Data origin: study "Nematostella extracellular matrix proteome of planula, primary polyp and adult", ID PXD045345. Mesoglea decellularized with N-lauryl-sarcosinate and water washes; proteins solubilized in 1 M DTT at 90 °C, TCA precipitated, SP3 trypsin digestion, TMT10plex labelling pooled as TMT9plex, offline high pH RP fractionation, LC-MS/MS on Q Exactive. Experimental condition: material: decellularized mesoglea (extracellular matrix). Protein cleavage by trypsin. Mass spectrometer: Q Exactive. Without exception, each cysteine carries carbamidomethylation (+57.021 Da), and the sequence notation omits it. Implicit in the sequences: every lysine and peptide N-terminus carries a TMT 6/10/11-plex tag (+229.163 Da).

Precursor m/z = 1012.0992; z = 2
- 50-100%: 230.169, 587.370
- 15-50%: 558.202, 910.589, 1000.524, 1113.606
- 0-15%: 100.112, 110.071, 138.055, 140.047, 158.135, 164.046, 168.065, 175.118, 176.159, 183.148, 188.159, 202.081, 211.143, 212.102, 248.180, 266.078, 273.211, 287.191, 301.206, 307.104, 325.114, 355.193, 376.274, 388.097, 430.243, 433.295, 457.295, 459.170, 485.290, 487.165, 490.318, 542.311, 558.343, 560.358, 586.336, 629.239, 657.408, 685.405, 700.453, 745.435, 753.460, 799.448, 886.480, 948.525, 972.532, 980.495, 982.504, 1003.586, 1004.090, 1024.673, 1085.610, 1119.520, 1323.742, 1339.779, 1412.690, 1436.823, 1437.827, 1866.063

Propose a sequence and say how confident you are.
1. GPTTVNSNIPIIPGGK (confident)

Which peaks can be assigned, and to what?
  183.148 internal IP-CO
  202.081 internal NS
  211.143 internal IP
  212.102 internal PGG
  230.169 intact tag
  287.191 b1+
  376.274 y1+
  433.295 y2+
  457.295 a3+
  485.290 b3+
  490.318 y3+
  558.343 a4+
  586.336 b4+
  587.370 y4+
  657.408 a5+
  685.405 b5+
  700.453 y5+
  799.448 b6+
  886.480 b7+
  910.589 y7+
  972.532 a8+
  982.504 b8-H2O+
  1000.524 b8+
  1003.586 prec-NH3++
  1085.610 a9+
  1113.606 b9+
  1323.742 b11+
  1436.823 b12+

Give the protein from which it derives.
ILEI/PANDER domain-containing protein (NEMVEDRAFT_v1g210524, A7SDC2), residues 255 to 270.